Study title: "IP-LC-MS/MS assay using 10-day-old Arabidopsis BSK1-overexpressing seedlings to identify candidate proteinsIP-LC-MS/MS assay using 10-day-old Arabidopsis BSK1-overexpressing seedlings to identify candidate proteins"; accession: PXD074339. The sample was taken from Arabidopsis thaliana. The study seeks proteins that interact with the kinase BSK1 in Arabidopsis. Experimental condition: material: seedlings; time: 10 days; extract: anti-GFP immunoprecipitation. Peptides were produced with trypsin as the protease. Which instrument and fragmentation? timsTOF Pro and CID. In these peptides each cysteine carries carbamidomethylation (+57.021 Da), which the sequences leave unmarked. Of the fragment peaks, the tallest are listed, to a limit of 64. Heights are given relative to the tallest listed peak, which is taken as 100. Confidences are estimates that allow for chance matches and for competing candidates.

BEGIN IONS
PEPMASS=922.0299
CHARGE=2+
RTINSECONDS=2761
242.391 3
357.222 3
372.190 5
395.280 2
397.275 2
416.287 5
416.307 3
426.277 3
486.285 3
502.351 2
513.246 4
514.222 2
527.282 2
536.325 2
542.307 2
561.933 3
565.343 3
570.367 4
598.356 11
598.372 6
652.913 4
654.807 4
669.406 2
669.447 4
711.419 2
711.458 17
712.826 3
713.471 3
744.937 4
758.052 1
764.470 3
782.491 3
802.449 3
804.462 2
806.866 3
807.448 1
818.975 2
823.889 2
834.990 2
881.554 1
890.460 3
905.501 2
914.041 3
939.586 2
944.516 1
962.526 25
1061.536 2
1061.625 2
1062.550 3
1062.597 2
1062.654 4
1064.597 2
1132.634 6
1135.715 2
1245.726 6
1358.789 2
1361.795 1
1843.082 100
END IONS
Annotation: 357.222 -> b(3); 416.307 -> y(3); 570.367 -> a(6); 598.356 -> b(6); 711.458 -> b(7); 764.470 -> b(8)-H2O; 782.491 -> b(8); 804.462 -> y(6); 834.990 -> b(16)++; 881.554 -> b(9); 905.501 -> y(7); 944.516 -> y(8)-H2O; 962.526 -> y(8); 1132.634 -> y(10); 1245.726 -> y(11); 1358.789 -> y(12); 1843.082 -> parent
Possible sequences:
* LKDGALLAVGTLCDKLR (fairly confident, 90%)
Mods: only the fixed ones | Elemental formula: C80H143N23O24S | Bonds covered: 10 of 16 | Measured neutral mass: 1842.045 Da